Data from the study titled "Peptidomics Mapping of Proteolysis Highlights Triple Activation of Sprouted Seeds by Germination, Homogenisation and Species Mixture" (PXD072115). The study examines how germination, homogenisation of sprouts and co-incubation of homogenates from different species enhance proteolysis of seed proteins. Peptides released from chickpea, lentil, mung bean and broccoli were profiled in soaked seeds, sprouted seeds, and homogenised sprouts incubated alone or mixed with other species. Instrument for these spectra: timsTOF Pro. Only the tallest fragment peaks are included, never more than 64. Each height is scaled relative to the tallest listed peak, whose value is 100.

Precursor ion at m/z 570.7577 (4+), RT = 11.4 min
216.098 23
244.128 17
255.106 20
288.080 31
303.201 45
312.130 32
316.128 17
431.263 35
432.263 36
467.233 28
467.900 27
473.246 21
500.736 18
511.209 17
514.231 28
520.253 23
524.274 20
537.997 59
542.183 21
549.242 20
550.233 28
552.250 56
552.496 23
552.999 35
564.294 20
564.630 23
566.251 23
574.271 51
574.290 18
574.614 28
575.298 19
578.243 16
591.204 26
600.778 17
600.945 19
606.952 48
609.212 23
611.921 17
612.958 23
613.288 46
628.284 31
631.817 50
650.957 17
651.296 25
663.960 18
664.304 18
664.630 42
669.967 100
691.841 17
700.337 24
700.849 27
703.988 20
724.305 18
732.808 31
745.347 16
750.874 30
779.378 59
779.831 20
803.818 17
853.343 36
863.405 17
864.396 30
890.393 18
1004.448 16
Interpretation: GGGTGDDYGTHNTRGGGGMTGAVGK, highly likely, 90%
Theoretical neutral mass: 2278.9985 Da
Intensity explained: 37%
Bond coverage: 10 of 24
Protein match: Dehydrin DHN3 (DHN, A0A1S2Z0P8)
Taxon: Cicer arietinum
Precursor neutral mass: 2279.002 Da
Specificity: one end was not made by the enzyme
Ion assignments:
* 303.201 = y3
* 431.263 = y5
* 524.274 = y12++
* 631.817 = y14++
* 700.337 = y15++
* 467.233 = y15+++
* 750.874 = y16++
* 779.378 = y17++
* 574.271 = y18+++
* 650.957 = y20+++
* 1004.448 = y21++
* 669.967 = y21+++
* 691.841 = y15-NH3++
* 255.106 = b4-H2O
* 312.130 = b5-H2O
* 542.183 = b7-H2O
* 566.251 = p-H2O++++
* 216.098 = int. GGT
* 288.080 = int. GDD
* 651.296 = y20+++ isotope